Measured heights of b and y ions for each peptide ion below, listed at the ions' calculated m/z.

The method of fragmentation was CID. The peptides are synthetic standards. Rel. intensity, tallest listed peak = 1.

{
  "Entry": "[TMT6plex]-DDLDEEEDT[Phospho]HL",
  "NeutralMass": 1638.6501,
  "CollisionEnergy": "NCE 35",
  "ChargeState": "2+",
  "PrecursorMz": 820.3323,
  "ions": [[269.161, 0.10, "y2"], [345.197, 0.22, "b1"], [412.147, 0.06, "y6++"], [450.175, 0.11, "y3"], [460.224, 0.36, "b2"], [476.668, 0.01, "y7++"], [534.182, 0.05, "y8++"], [565.202, 0.10, "y4"], [573.308, 0.12, "b3"], [590.724, 0.03, "y9++"], [648.237, 0.18, "y10++"], [688.335, 1.00, "b4"], [694.244, 0.27, "y5"], [754.785, 0.86, "b10++"], [823.287, 0.01, "y6"], [946.420, 0.42, "b6"], [952.330, 0.21, "y7"], [1067.356, 0.11, "y8"], [1075.463, 0.37, "b7"], [1180.441, 0.16, "y9"], [1190.490, 0.61, "b8"], [1295.468, 0.10, "y10"]]
}

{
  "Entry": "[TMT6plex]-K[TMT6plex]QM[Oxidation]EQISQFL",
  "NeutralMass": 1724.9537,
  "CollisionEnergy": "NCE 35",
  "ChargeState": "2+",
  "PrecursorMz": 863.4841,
  "ions": [[279.170, 0.01, "y2"], [407.229, 0.01, "y3"], [494.261, 0.01, "y4"], [560.315, 0.12, "b5++"], [587.428, 0.07, "b1"], [607.345, 0.01, "y5"], [616.857, 0.42, "b6++"], [660.373, 0.21, "b7++"], [715.487, 0.39, "b2"], [724.403, 0.97, "b8++"], [735.404, 0.02, "y6"], [797.937, 1.00, "b9++"], [991.565, 0.06, "b4"], [1119.623, 0.05, "b5"], [1139.540, 0.01, "y9"], [1232.707, 0.08, "b6"], [1319.739, 0.04, "b7"]]
}

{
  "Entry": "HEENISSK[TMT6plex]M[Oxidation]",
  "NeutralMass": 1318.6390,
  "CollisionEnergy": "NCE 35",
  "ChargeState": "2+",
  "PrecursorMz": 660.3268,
  "ions": [[267.109, 0.18, "b2"], [396.151, 0.05, "b3"], [405.733, 0.01, "y5++"], [462.755, 0.01, "y6++"], [510.194, 0.08, "b4"], [523.311, 0.06, "y2"], [527.276, 0.02, "y7++"], [577.804, 1.00, "b8++"], [591.797, 0.06, "y8++"], [610.343, 0.19, "y3"], [623.278, 0.32, "b5"], [697.375, 0.40, "y4"], [710.310, 0.06, "b6"], [797.342, 0.03, "b7"], [810.459, 0.10, "y5"], [924.502, 0.14, "y6"], [1053.545, 0.27, "y7"], [1154.600, 0.04, "b8"], [1182.587, 0.05, "y8"]]
}

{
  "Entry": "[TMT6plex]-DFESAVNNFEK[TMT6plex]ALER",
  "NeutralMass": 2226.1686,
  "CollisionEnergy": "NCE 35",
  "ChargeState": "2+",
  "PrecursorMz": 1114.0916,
  "ions": [[345.197, 0.07, "b1"], [417.246, 0.02, "y3"], [488.283, 0.04, "y4"], [492.266, 0.05, "b2"], [618.351, 0.01, "y8++"], [621.308, 0.19, "b3"], [675.372, 0.04, "y9++"], [708.340, 0.14, "b4"], [724.907, 0.02, "y10++"], [760.425, 0.02, "y11++"], [779.377, 0.20, "b5"], [803.941, 0.19, "y12++"], [845.541, 0.26, "y5"], [868.462, 0.04, "y13++"], [870.454, 0.07, "b11++"], [878.446, 0.18, "b6"], [905.972, 0.09, "b12++"], [941.997, 1.00, "y14++"], [962.514, 0.09, "b13++"], [974.583, 0.08, "y6"], [992.489, 0.10, "b7"], [1027.036, 0.21, "b14++"], [1121.652, 0.05, "y7"], [1235.695, 0.11, "y8"], [1253.600, 0.04, "b9"], [1349.737, 0.24, "y9"], [1382.643, 0.14, "b10"], [1448.806, 0.13, "y10"], [1519.843, 0.07, "y11"], [1606.875, 0.18, "y12"], [1735.918, 0.04, "y13"], [1739.901, 0.04, "b11"], [1810.938, 0.02, "b12"], [1882.986, 0.06, "y14"], [1924.022, 0.02, "b13"]]
}

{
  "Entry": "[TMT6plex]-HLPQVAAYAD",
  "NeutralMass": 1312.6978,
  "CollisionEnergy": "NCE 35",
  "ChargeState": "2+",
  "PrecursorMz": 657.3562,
  "ions": [[367.229, 0.02, "b1"], [368.145, 0.05, "y3"], [402.750, 0.08, "b5++"], [438.269, 0.55, "b6++"], [473.787, 0.89, "b7++"], [480.313, 0.14, "b2"], [510.219, 0.05, "y5"], [555.319, 1.00, "b8++"], [577.366, 0.04, "b3"], [590.837, 0.71, "b9++"], [609.288, 0.04, "y6"], [705.424, 0.06, "b4"], [804.493, 0.12, "b5"], [834.399, 0.09, "y8"], [875.530, 0.17, "b6"], [946.567, 0.24, "b7"], [947.483, 0.12, "y9"]]
}

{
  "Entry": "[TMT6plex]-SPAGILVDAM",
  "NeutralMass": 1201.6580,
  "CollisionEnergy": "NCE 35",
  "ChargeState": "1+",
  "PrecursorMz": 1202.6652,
  "ions": [[485.292, 0.04, "b3"], [542.314, 0.10, "b4"], [655.398, 0.23, "b5"], [768.482, 0.34, "b6"], [867.550, 0.33, "b7"], [886.470, 0.17, "y9"], [982.577, 1.00, "b8"], [1053.614, 0.33, "b9"]]
}

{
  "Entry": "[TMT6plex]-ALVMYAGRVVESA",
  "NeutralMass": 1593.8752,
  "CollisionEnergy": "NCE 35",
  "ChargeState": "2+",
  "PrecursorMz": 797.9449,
  "ions": [[301.207, 0.24, "b1"], [394.717, 0.02, "y8++"], [414.291, 0.35, "b2"], [513.360, 0.38, "b3"], [541.769, 0.02, "y10++"], [546.315, 0.21, "b8++"], [591.303, 0.01, "y11++"], [595.849, 0.19, "b9++"], [644.400, 0.31, "b4"], [645.384, 0.34, "b10++"], [647.845, 0.07, "y12++"], [660.367, 0.12, "y6"], [709.905, 1.00, "b11++"], [717.389, 0.22, "y7"], [753.421, 0.99, "b12++"], [788.426, 0.52, "y8"], [807.464, 0.20, "b5"], [878.501, 0.15, "b6"], [935.522, 0.07, "b7"], [951.489, 0.29, "y9"], [1082.530, 0.52, "y10"], [1091.623, 0.05, "b8"], [1181.598, 0.33, "y11"], [1190.692, 0.02, "b9"], [1289.760, 0.05, "b10"], [1294.682, 0.26, "y12"], [1418.803, 0.03, "b11"]]
}

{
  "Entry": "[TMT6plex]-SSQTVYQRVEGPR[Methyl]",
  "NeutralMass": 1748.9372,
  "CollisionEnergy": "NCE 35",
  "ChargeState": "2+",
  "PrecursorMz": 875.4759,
  "ions": [[286.187, 0.03, "y2"], [317.202, 0.07, "b1"], [343.209, 0.70, "y3"], [404.234, 0.08, "b2"], [428.243, 0.03, "y7++"], [472.251, 0.14, "y4"], [509.775, 0.05, "y8++"], [532.293, 0.21, "b3"], [559.309, 0.04, "y9++"], [571.320, 0.18, "y5"], [590.320, 0.11, "b8++"], [609.833, 0.08, "y10++"], [633.341, 0.24, "b4"], [639.854, 0.11, "b9++"], [673.862, 0.13, "y11++"], [704.375, 0.53, "b10++"], [717.378, 0.31, "y12++"], [727.421, 0.11, "y6"], [732.409, 0.70, "b5"], [781.412, 0.77, "b12++"], [895.472, 0.34, "b6"], [1018.543, 0.16, "y8"], [1023.531, 0.42, "b7"], [1117.611, 0.04, "y9"], [1179.632, 0.12, "b8"], [1218.659, 0.16, "y10"], [1278.700, 0.07, "b9"], [1346.718, 0.07, "y11"], [1407.743, 1.00, "b10"], [1433.750, 0.04, "y12"], [1464.764, 0.10, "b11"], [1561.817, 0.11, "b12"]]
}

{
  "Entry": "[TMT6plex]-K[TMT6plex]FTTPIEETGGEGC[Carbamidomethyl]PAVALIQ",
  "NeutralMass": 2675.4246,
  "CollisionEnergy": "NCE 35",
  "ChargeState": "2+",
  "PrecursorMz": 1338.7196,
  "ions": [[587.428, 0.04, "b1"], [711.440, 0.04, "y7"], [734.497, 0.02, "b2"], [781.945, 0.04, "b10++"], [810.456, 0.02, "b11++"], [835.544, 0.05, "b3"], [874.977, 0.08, "b12++"], [903.488, 0.06, "b13++"], [928.492, 0.02, "y9"], [936.592, 0.17, "b4"], [983.503, 0.51, "b14++"], [1032.030, 0.04, "b15++"], [1033.645, 0.02, "b5"], [1057.535, 0.01, "y10"], [1067.548, 0.55, "b16++"], [1114.556, 0.03, "y11"], [1117.082, 0.96, "b17++"], [1146.729, 0.11, "b6"], [1152.601, 1.00, "b18++"], [1171.578, 0.02, "y12"], [1209.143, 0.63, "b19++"], [1265.685, 0.57, "b20++"], [1272.625, 0.05, "y13"], [1275.771, 0.13, "b7"], [1404.814, 0.09, "b8"], [1505.862, 0.10, "b9"], [1562.883, 0.04, "b10"], [1619.905, 0.05, "b11"], [1740.847, 0.02, "y17"], [1748.947, 0.14, "b12"], [1805.969, 0.04, "b13"], [1965.999, 0.14, "b14"]]
}

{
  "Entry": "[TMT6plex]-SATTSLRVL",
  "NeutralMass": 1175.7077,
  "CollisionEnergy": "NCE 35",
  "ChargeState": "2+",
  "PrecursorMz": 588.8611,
  "ions": [[231.170, 0.03, "y2"], [317.202, 0.07, "b1"], [387.271, 0.04, "y3"], [388.239, 0.07, "b2"], [473.780, 1.00, "b7++"], [489.287, 0.09, "b3"], [500.355, 0.07, "y4"], [523.314, 0.21, "b8++"], [677.367, 0.22, "b5"], [688.435, 0.05, "y6"], [789.483, 0.11, "y7"], [790.451, 0.14, "b6"], [860.520, 0.12, "y8"]]
}

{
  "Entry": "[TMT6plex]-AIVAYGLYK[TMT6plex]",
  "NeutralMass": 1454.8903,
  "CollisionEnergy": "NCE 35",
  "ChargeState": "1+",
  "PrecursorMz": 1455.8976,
  "ions": [[414.291, 0.09, "b2"], [513.360, 0.28, "b3"], [539.339, 0.33, "y2"], [584.397, 0.44, "b4"], [652.423, 0.12, "y3"], [709.445, 0.53, "y4"], [747.460, 0.46, "b5"], [804.482, 0.76, "b6"], [872.508, 0.55, "y5"], [917.566, 1.00, "b7"], [943.545, 0.66, "y6"], [1042.613, 0.44, "y7"], [1080.629, 0.82, "b8"], [1155.698, 0.37, "y8"]]
}

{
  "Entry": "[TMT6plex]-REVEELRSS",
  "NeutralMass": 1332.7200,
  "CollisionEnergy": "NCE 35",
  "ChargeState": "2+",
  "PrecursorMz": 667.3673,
  "ions": [[349.183, 0.02, "y3"], [372.216, 0.04, "b4++"], [386.271, 0.15, "b1"], [436.737, 0.06, "b5++"], [462.267, 1.00, "y4"], [474.735, 0.01, "y8++"], [493.279, 0.06, "b6++"], [515.314, 0.08, "b2"], [571.330, 0.39, "b7++"], [591.310, 0.34, "y5"], [614.382, 0.33, "b3"], [720.352, 0.03, "y6"], [743.425, 0.44, "b4"], [819.421, 0.14, "y7"], [872.468, 0.97, "b5"], [948.463, 0.18, "y8"], [985.552, 0.06, "b6"], [1141.653, 0.01, "b7"]]
}